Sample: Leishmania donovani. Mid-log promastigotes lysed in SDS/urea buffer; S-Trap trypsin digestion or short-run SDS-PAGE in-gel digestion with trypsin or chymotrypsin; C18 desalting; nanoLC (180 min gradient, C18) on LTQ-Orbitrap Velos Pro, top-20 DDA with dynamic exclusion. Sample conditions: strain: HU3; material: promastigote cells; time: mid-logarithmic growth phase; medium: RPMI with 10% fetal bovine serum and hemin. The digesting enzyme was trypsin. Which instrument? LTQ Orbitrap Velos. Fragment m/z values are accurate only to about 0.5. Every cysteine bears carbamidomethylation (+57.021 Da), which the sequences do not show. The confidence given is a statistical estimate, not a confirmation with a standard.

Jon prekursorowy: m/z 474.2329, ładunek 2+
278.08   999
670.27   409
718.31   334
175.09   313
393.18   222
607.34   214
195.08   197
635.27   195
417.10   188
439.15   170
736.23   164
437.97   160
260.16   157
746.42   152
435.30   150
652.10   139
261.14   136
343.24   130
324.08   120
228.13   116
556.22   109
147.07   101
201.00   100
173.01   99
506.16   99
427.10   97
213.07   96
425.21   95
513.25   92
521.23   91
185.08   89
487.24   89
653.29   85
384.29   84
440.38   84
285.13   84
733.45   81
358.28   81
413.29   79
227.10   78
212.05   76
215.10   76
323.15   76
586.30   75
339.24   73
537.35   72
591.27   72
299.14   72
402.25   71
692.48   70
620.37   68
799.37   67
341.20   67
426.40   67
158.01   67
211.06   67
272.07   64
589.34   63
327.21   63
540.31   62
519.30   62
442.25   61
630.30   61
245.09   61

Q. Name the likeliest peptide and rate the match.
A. NPETLDMK, probability 99%

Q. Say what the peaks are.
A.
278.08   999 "y(2)"
670.27   409 "b(6)"
718.31   334 "y(6)-H2O"
175.09   313 "n/a"
393.18   222 "y(3)"
607.34   214 "y(5)"
195.08   197 "b(2)-NH3"
635.27   195 "n/a"
417.10   188 "n/a"
439.15   170 "n/a"
736.23   164 "y(6)"
437.97   160 "n/a"
260.16   157 "y(2)-H2O"
746.42   152 "n/a"
435.30   150 "n/a"
652.10   139 "n/a"
261.14   136 "n/a"
343.24   130 "n/a"
324.08   120 "b(3)-NH3"
228.13   116 "n/a"
556.22   109 "n/a"
147.07   101 "y(1)"
201.00   100 "n/a"
173.01   99 "n/a"
506.16   99 "y(4)"
427.10   97 "n/a"
213.07   96 "n/a"
425.21   95 "b(4)-NH3"
513.25   92 "n/a"
521.23   91 "n/a"
185.08   89 "n/a"
487.24   89 "n/a"
653.29   85 "n/a"
384.29   84 "n/a"
440.38   84 "n/a"
285.13   84 "n/a"
733.45   81 "n/a"
358.28   81 "n/a"
413.29   79 "n/a"
227.10   78 "n/a"
212.05   76 "b(2)"
215.10   76 "n/a"
323.15   76 "b(3)-H2O"
586.30   75 "n/a"
339.24   73 "n/a"
537.35   72 "b(5)-H2O"
591.27   72 "n/a"
299.14   72 "n/a"
402.25   71 "n/a"
692.48   70 "n/a"
620.37   68 "n/a"
799.37   67 "n/a"
341.20   67 "b(3)"
426.40   67 "n/a"
158.01   67 "n/a"
211.06   67 "n/a"
272.07   64 "n/a"
589.34   63 "y(5)-H2O"
327.21   63 "n/a"
540.31   62 "n/a"
519.30   62 "n/a"
442.25   61 "b(4)"
630.30   61 "n/a"
245.09   61 "n/a"